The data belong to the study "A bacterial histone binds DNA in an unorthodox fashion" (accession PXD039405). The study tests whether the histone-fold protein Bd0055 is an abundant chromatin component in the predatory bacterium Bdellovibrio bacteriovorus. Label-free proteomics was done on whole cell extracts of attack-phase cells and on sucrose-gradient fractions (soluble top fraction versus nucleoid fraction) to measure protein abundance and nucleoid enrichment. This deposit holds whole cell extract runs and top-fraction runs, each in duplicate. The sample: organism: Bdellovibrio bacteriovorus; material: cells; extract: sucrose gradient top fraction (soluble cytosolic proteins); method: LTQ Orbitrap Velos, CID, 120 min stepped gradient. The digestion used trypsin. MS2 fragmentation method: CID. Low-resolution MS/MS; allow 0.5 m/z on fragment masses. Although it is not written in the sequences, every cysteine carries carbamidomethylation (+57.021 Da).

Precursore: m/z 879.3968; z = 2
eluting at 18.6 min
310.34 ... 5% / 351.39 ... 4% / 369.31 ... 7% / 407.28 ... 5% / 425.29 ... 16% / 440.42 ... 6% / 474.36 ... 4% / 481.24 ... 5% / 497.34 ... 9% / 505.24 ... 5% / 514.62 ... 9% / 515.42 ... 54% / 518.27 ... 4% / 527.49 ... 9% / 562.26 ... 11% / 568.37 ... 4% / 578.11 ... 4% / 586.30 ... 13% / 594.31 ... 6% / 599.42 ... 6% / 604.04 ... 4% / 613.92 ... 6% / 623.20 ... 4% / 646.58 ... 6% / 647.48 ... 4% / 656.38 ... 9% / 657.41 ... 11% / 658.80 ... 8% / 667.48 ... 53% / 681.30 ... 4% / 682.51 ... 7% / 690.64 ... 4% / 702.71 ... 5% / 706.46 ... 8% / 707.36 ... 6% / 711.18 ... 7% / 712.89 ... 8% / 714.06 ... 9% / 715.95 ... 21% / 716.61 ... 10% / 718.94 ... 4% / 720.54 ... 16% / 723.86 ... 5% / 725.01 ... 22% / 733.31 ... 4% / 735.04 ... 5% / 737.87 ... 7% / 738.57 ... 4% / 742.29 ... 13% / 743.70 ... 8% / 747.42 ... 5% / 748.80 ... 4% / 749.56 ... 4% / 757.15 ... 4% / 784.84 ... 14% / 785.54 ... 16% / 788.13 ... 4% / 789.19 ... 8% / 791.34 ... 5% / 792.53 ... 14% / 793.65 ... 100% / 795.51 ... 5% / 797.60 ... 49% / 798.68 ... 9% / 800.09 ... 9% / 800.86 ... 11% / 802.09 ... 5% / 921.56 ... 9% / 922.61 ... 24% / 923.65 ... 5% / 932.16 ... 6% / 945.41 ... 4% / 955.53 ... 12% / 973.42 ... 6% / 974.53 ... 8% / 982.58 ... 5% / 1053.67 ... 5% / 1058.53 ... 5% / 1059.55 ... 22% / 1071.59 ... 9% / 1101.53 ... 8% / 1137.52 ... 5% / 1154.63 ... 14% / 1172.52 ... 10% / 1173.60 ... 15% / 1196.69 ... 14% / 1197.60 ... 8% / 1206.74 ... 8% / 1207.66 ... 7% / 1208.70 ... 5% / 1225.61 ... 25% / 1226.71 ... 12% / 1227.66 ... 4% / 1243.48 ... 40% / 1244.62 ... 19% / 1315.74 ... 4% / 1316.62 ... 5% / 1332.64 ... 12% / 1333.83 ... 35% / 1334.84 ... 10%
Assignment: GDHDHHHHQAAPAAEK
Confidence: 0.99
Modifications: none
Chemical formula: C73H104N28O24
Monoisotopic mass: 1756.7778 Da
Share of listed intensity explained: 57%
Bonds covered: 10 of 15
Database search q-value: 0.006
Fragment assignments:
mz,ion
793.65,y14^2+
515.42,y5
667.48,y12^2+
797.60,b15-18^2+
1243.48,b11
1333.83,y12
1225.61,b11-18
922.61,y9
725.01,y13^2+
1059.55,y10
1244.62,b11 isotope
425.29,b4
785.54,y8
1154.63,b10-18
1196.69,y11
586.30,y6
1226.71,b11-18 isotope
955.53,b8-18
657.41,y7
562.26,b5
1334.84,y12 isotope
1172.52,b10
497.34,y5-18
1101.53,b9
1197.60,y11 isotope
973.42,b8
310.34,b3
923.65,y9 isotope
407.28,b4-18
568.37,y6-18
1315.74,y12-18
681.30,b6-18